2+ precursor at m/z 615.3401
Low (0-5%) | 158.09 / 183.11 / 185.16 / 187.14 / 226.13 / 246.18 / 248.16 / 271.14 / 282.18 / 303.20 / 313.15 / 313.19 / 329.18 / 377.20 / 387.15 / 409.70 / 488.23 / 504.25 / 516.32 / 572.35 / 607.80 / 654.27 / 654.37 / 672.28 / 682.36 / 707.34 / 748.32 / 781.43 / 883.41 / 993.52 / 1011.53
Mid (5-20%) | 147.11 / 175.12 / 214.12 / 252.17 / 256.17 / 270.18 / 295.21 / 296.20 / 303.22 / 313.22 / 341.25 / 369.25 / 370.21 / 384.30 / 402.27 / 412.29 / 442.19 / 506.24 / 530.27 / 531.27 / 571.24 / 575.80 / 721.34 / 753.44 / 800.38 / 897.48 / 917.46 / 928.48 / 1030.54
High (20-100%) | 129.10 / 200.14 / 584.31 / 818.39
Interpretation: AKLVPSQEETK (prob. 0.99)
Calculated monoisotopic mass: 1228.6663 Da
Share of listed intensity explained: 48%
Bonds covered: 8 of 10
Protein match: Nuclear autoantigenic sperm protein (NASP, P49321)
Protein positions: 416-426
Protein's organism: Homo sapiens
Order not fixed by the main ion series: A1-K2, S6-Q7
Explained peaks: 129.10 -> y1-18, 147.11 -> y1, 183.11 -> b2-17, 200.14 -> b2, 248.16 -> y2, 295.21 -> b3-18, 296.20 -> b3-17, 313.15 -> internal PSQ, 313.22 -> b3, 341.25 -> internal KLV, 377.20 -> y3, 384.30 -> a4, 387.15 -> internal QEE, 409.70 -> y7^2+, 412.29 -> b4, 442.19 -> internal PSQE, 488.23 -> y4-18, 506.24 -> y4, 571.24 -> internal PSQEE, 672.28 -> internal PSQEET, 721.34 -> y6, 800.38 -> y7-18, 818.39 -> y7, 917.46 -> y8, 1030.54 -> y9

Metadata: Sample from Homo sapiens. The sample: clinical group: histologically normal; time: fetal; material: ovary; extract: basic reversed-phase peptide fractionation; method: basic reversed-phase fractionation, LTQ Orbitrap Elite; fraction: 20. Protein digestion was performed with trypsin. Fragmentation | HCD.